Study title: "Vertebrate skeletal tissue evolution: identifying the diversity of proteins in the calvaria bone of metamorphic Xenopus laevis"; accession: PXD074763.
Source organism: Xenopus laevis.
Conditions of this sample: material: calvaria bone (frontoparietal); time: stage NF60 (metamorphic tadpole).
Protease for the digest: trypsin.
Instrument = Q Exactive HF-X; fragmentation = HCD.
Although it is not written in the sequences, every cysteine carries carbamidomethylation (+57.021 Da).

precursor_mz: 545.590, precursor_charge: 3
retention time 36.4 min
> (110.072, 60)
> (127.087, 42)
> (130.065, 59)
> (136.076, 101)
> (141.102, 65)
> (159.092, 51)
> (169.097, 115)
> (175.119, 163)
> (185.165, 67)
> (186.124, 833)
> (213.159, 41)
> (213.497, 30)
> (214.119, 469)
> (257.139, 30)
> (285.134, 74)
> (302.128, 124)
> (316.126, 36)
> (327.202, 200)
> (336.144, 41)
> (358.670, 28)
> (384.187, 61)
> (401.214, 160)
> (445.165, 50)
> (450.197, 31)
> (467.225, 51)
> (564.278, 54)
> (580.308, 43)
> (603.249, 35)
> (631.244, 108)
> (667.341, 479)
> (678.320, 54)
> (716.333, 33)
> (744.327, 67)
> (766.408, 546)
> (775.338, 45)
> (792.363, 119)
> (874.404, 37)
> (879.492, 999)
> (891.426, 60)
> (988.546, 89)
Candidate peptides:
1. HFCWIVNNYPER, confident, 99%
Modified residues: only the fixed ones
Elemental formula: C75H103N21O19S
Calculated monoisotopic mass: 1633.7460 Da
Explained intensity: 28%
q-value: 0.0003
Fragment matches:
| m/z | ion |
|---|---|
| 110.072 | H immonium |
| 136.076 | Y immonium |
| 159.092 | W immonium |
| 175.119 | y1 |
| 257.139 | a2 |
| 285.134 | b2 |
| 316.126 | b4++ |
| 327.202 | internal-IVN |
| 384.187 | y3-NH3 |
| 401.214 | y3 |
| 445.165 | b3 |
| 564.278 | y4 |
| 603.249 | a4 |
| 631.244 | b4 |
| 678.320 | y5 |
| 716.333 | a5 |
| 744.327 | b5 |
| 775.338 | y6-NH3 |
| 792.363 | y6 |
| 874.404 | y7-NH3 |
| 891.426 | y7 |